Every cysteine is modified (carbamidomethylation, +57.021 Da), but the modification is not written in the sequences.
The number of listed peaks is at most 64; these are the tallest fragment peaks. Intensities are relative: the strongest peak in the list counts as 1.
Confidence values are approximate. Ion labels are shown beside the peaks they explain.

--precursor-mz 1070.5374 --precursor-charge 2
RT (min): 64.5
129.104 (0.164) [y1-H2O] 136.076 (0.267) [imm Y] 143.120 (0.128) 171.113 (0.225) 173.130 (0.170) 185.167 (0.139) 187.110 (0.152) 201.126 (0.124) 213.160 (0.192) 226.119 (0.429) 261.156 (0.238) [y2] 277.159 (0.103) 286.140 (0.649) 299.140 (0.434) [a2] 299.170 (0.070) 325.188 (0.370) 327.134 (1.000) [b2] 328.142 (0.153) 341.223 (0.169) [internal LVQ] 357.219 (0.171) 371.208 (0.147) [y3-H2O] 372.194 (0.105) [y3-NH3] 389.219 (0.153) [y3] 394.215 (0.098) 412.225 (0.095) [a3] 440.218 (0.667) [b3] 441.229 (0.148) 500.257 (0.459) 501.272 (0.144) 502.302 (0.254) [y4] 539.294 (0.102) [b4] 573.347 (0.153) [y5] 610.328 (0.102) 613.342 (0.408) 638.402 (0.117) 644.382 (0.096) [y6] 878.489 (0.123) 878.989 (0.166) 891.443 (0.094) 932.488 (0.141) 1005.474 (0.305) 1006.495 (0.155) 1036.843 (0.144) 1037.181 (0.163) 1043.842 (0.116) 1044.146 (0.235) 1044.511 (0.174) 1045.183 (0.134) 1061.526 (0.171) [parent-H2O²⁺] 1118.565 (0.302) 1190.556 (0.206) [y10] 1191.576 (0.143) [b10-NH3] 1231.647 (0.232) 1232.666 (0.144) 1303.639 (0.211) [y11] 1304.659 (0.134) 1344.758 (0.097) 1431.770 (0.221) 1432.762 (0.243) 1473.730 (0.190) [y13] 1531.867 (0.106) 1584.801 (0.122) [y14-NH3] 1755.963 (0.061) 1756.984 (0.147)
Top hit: YYLVQGLLEECQAALQNK
Probability correct: 0.99
Modifications: only the fixed ones; Molecular formula: C95H150N24O30S; Theoretical neutral mass: 2139.0670 Da; Bonds covered: 11 of 17; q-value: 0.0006; Source protein: BTB/POZ domain-containing adapter for CUL3-mediated RhoA degradation protein 3 (Kctd10, Q922M3); Residues the ladder does not order: G6-L7, E9-Q12, N17-K18

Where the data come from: This sample is of Mus musculus origin. Recorded for this sample: extract: Ror2 immunoprecipitation; treatment: vehicle; method: nanoLC-MS/MS, Q Exactive, data-dependent HCD. The protein sample was treated with trypsin for digestion.